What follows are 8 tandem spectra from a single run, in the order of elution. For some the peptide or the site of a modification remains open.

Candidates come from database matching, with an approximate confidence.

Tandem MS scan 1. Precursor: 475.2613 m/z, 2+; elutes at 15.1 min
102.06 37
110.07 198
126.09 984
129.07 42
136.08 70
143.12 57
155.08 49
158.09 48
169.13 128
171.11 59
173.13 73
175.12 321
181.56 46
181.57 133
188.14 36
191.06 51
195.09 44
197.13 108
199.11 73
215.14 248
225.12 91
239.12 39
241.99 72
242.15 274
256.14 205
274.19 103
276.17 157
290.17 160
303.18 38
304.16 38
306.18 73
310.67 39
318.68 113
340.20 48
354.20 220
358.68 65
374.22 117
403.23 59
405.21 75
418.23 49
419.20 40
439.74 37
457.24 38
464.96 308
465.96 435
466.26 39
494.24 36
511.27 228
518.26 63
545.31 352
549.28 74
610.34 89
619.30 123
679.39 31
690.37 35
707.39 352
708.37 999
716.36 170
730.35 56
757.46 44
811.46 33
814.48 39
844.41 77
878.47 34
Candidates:
#1 GLAYEQLR, probability 40%
Identified fragments:
102.06 37 imm E
110.07 198 unknown
126.09 984 unknown
129.07 42 unknown
136.08 70 imm Y
143.12 57 a2
155.08 49 unknown
158.09 48 y1-NH3
169.13 128 unknown
171.11 59 b2
173.13 73 unknown
175.12 321 y1
181.56 46 unknown
181.57 133 unknown
188.14 36 unknown
191.06 51 unknown
195.09 44 unknown
197.13 108 unknown
199.11 73 unknown
215.14 248 unknown
225.12 91 unknown
239.12 39 unknown
241.99 72 unknown
242.15 274 b3
256.14 205 unknown
274.19 103 unknown
276.17 157 unknown
290.17 160 unknown
303.18 38 unknown
304.16 38 unknown
306.18 73 unknown
310.67 39 unknown
318.68 113 unknown
340.20 48 unknown
354.20 220 unknown
358.68 65 unknown
374.22 117 unknown
403.23 59 unknown
405.21 75 b4
418.23 49 unknown
419.20 40 unknown
439.74 37 unknown
457.24 38 unknown
464.96 308 unknown
465.96 435 unknown
466.26 39 unknown
494.24 36 unknown
511.27 228 unknown
518.26 63 unknown
545.31 352 y4
549.28 74 unknown
610.34 89 unknown
619.30 123 unknown
679.39 31 unknown
690.37 35 unknown
707.39 352 unknown
708.37 999 y5
716.36 170 unknown
730.35 56 unknown
757.46 44 unknown
811.46 33 unknown
814.48 39 unknown
844.41 77 unknown
878.47 34 unknown
Probable second peptide in the scan: ELPVHAQR, charge 2, m/z 475.27; its peaks: y2 303.18, y3 374.22, y4 511.27, y5 610.34, y6 707.39

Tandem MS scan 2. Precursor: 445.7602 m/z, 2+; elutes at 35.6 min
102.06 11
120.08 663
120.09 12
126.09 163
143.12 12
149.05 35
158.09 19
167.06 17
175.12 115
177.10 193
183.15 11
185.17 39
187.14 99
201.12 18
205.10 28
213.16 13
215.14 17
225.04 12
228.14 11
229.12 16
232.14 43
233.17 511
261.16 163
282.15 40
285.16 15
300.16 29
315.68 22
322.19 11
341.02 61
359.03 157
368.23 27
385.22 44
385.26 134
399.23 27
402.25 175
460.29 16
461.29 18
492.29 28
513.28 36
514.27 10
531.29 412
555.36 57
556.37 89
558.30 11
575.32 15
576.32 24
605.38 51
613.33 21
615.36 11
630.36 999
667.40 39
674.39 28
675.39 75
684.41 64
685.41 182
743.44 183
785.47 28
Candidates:
#1 FLVEK(+42.01)GR, probability 98%
Precursor mass error: +4.1 ppm
Protein match: High-affinity glucose transporter HXT2 (HXT2, P23585)
Position in protein: 253-259
Identified fragments:
102.06 11 imm E
120.08 663 imm F
120.09 12 unknown
126.09 163 imm K(ac)-NH3
143.12 12 imm K(ac)
149.05 35 unknown
158.09 19 y1-NH3
167.06 17 unknown
175.12 115 y1
177.10 193 unknown
183.15 11 unknown
185.17 39 int LV-CO
187.14 99 unknown
201.12 18 int VE-CO
205.10 28 unknown
213.16 13 int LV
215.14 17 unknown
225.04 12 unknown
228.14 11 int K(+42.01)G
229.12 16 int VE
232.14 43 y2
233.17 511 a2
261.16 163 b2
282.15 40 int EK(+42.01)-H2O
285.16 15 unknown
300.16 29 int EK(+42.01)
315.68 22 y5++
322.19 11 unknown
341.02 61 unknown
359.03 157 unknown
368.23 27 unknown
385.22 44 y3-NH3
385.26 134 unknown
399.23 27 int VEK(+42.01)
402.25 175 y3
460.29 16 unknown
461.29 18 unknown
492.29 28 unknown
513.28 36 y4-H2O
514.27 10 y4-NH3
531.29 412 y4
555.36 57 unknown
556.37 89 unknown
558.30 11 unknown
575.32 15 unknown
576.32 24 unknown
605.38 51 unknown
613.33 21 y5-NH3
615.36 11 unknown
630.36 999 y5
667.40 39 unknown
674.39 28 unknown
675.39 75 unknown
684.41 64 unknown
685.41 182 unknown
743.44 183 y6
785.47 28 unknown

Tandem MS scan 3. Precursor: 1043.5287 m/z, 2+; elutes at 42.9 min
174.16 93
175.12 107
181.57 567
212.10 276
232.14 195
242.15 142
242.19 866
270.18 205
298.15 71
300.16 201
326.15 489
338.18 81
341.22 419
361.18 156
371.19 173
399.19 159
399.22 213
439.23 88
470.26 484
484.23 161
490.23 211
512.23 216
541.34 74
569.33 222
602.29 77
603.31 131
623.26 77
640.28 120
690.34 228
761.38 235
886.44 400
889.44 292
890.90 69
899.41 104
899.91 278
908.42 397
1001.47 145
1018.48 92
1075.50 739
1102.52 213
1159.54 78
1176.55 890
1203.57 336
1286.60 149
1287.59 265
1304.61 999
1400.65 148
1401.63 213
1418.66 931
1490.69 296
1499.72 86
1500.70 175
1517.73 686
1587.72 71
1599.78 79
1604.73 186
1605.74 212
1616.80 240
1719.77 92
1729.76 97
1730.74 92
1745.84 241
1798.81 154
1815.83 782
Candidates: unidentified

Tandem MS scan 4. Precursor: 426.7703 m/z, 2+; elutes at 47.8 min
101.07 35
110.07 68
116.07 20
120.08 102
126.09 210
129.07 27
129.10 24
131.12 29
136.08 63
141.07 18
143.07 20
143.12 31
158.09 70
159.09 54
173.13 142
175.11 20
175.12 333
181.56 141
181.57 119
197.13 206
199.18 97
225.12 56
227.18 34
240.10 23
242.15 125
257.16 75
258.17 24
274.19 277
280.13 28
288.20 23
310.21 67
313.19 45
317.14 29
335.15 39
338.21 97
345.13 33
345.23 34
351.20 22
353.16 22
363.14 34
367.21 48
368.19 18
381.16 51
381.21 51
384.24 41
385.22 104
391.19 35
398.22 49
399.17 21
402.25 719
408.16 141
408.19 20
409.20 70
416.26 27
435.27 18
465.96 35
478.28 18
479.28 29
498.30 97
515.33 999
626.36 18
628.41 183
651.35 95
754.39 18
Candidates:
#1 (-17.03)-QIIINIR, probability 90%
Precursor mass error: +3.7 ppm
Protein match: Putative uncharacterized protein YGR265W (YGR265W, P53325)
Position in protein: 91-97
Identified fragments:
101.07 35 imm Q
110.07 68 unknown
116.07 20 unknown
120.08 102 unknown
126.09 210 unknown
129.07 27 unknown
129.10 24 unknown
131.12 29 unknown
136.08 63 unknown
141.07 18 unknown
143.07 20 unknown
143.12 31 unknown
158.09 70 y1-NH3
159.09 54 unknown
173.13 142 unknown
175.11 20 unknown
175.12 333 y1
181.56 141 unknown
181.57 119 unknown
197.13 206 a2
199.18 97 int II-CO
225.12 56 b2
227.18 34 int II
240.10 23 unknown
242.15 125 unknown
257.16 75 unknown
258.17 24 y4++
274.19 277 unknown
280.13 28 unknown
288.20 23 y2
310.21 67 a3
313.19 45 unknown
317.14 29 unknown
335.15 39 unknown
338.21 97 b3
345.13 33 unknown
345.23 34 unknown
351.20 22 unknown
353.16 22 unknown
363.14 34 unknown
367.21 48 unknown
368.19 18 unknown
381.16 51 unknown
381.21 51 unknown
384.24 41 y3-H2O
385.22 104 y3-NH3
391.19 35 unknown
398.22 49 unknown
399.17 21 unknown
402.25 719 y3
408.16 141 unknown
408.19 20 unknown
409.20 70 unknown
416.26 27 unknown
435.27 18 unknown
465.96 35 unknown
478.28 18 unknown
479.28 29 unknown
498.30 97 y4-NH3
515.33 999 y4
626.36 18 unknown
628.41 183 y5
651.35 95 unknown
754.39 18 unknown

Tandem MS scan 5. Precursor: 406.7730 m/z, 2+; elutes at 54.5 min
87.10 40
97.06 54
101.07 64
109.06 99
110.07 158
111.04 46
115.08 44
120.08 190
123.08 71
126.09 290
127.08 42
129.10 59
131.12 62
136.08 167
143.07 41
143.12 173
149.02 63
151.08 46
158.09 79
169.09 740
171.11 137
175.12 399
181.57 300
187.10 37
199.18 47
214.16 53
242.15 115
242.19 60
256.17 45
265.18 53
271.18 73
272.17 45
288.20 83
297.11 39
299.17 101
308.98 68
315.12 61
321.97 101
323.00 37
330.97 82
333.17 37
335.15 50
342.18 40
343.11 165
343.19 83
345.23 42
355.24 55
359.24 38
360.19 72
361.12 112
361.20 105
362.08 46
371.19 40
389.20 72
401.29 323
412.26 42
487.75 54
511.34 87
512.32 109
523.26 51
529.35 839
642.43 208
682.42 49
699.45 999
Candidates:
#1 LGIQILR, probability 98%
Precursor mass error: +4.3 ppm
Protein match: Cell morphogenesis protein PAG1 (TAO3, P40468)
Position in protein: 955-961
Identified fragments:
87.10 40 unknown
97.06 54 unknown
101.07 64 imm Q
109.06 99 unknown
110.07 158 unknown
111.04 46 unknown
115.08 44 unknown
120.08 190 unknown
123.08 71 unknown
126.09 290 unknown
127.08 42 unknown
129.10 59 unknown
131.12 62 unknown
136.08 167 unknown
143.07 41 unknown
143.12 173 a2
149.02 63 unknown
151.08 46 unknown
158.09 79 y1-NH3
169.09 740 unknown
171.11 137 b2
175.12 399 y1
181.57 300 unknown
187.10 37 unknown
199.18 47 unknown
214.16 53 int IQ-CO
242.15 115 int IQ
242.19 60 unknown
256.17 45 unknown
265.18 53 y4++
271.18 73 y2-NH3
272.17 45 unknown
288.20 83 y2
297.11 39 unknown
299.17 101 int GIQ
308.98 68 unknown
315.12 61 unknown
321.97 101 unknown
323.00 37 unknown
330.97 82 unknown
333.17 37 unknown
335.15 50 unknown
342.18 40 unknown
343.11 165 unknown
343.19 83 unknown
345.23 42 unknown
355.24 55 int IQI
359.24 38 unknown
360.19 72 unknown
361.12 112 unknown
361.20 105 unknown
362.08 46 unknown
371.19 40 unknown
389.20 72 unknown
401.29 323 y3
412.26 42 b4
487.75 54 unknown
511.34 87 y4-H2O
512.32 109 y4-NH3
523.26 51 unknown
529.35 839 y4
642.43 208 y5
682.42 49 y6-NH3
699.45 999 y6

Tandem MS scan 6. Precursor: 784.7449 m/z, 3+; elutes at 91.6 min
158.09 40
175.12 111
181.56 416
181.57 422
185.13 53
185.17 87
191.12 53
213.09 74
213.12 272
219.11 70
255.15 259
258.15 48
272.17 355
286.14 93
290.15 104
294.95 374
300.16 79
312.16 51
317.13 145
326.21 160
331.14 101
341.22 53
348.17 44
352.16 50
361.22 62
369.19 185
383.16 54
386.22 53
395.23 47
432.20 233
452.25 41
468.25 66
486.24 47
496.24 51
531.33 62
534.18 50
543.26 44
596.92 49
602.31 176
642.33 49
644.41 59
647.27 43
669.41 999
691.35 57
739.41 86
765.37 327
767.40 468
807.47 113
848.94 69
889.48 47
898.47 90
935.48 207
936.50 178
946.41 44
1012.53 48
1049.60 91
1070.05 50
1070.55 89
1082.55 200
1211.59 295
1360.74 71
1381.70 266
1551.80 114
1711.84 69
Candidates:
#1 AFALSDSSVNPDVIEYLK(+42.01)SVR, probability 90%
Precursor mass error: +5.1 ppm
Protein match: Pre-mRNA-splicing factor BRR1 (BRR1, Q99177)
Position in protein: 18-38
Identified fragments:
158.09 40 y1-NH3
175.12 111 y1
181.56 416 unknown
181.57 422 unknown
185.13 53 unknown
185.17 87 unknown
191.12 53 a2
213.09 74 unknown
213.12 272 unknown
219.11 70 b2
255.15 259 unknown
258.15 48 unknown
272.17 355 unknown
286.14 93 unknown
290.15 104 b3
294.95 374 unknown
300.16 79 unknown
312.16 51 unknown
317.13 145 unknown
326.21 160 unknown
331.14 101 unknown
341.22 53 unknown
348.17 44 unknown
352.16 50 unknown
361.22 62 y3
369.19 185 unknown
383.16 54 unknown
386.22 53 unknown
395.23 47 unknown
432.20 233 unknown
452.25 41 unknown
468.25 66 unknown
486.24 47 unknown
496.24 51 unknown
531.33 62 y4
534.18 50 unknown
543.26 44 unknown
596.92 49 unknown
602.31 176 unknown
642.33 49 unknown
644.41 59 y5
647.27 43 unknown
669.41 999 unknown
691.35 57 unknown
739.41 86 unknown
765.37 327 unknown
767.40 468 unknown
807.47 113 y6
848.94 69 unknown
889.48 47 unknown
898.47 90 unknown
935.48 207 unknown
936.50 178 unknown
946.41 44 unknown
1012.53 48 unknown
1049.60 91 y8
1070.05 50 unknown
1070.55 89 unknown
1082.55 200 unknown
1211.59 295 unknown
1360.74 71 y11
1381.70 266 unknown
1551.80 114 unknown
1711.84 69 unknown

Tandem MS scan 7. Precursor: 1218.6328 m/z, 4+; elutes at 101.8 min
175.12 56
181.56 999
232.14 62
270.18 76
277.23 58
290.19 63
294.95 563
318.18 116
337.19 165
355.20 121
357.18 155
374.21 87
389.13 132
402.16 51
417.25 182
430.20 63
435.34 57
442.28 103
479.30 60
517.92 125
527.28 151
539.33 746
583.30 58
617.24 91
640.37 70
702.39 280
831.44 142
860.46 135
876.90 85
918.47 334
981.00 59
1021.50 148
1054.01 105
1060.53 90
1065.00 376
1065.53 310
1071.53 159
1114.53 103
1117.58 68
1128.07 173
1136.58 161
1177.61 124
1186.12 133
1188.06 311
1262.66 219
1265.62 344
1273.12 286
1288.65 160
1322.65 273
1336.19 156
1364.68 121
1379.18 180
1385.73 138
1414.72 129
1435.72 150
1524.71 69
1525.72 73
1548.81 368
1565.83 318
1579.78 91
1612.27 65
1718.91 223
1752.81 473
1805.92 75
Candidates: not identified

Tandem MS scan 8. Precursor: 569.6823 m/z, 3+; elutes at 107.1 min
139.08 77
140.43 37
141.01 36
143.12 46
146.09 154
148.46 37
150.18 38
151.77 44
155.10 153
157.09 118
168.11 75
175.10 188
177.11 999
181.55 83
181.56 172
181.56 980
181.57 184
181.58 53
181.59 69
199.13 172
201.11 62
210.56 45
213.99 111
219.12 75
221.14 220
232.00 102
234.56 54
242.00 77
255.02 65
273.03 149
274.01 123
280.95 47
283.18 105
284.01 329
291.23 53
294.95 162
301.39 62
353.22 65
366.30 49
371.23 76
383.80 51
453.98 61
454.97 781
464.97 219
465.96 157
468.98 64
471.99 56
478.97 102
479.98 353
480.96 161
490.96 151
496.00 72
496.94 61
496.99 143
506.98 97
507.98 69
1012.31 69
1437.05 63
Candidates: none found

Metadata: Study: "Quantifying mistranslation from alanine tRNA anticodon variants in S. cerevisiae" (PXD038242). organism=Saccharomyces cerevisiae. Experimental condition: material: cells; medium: medium lacking leucine and uracil. Digest: trypsin. Fragmentation: HCD; instrument: Orbitrap Eclipse.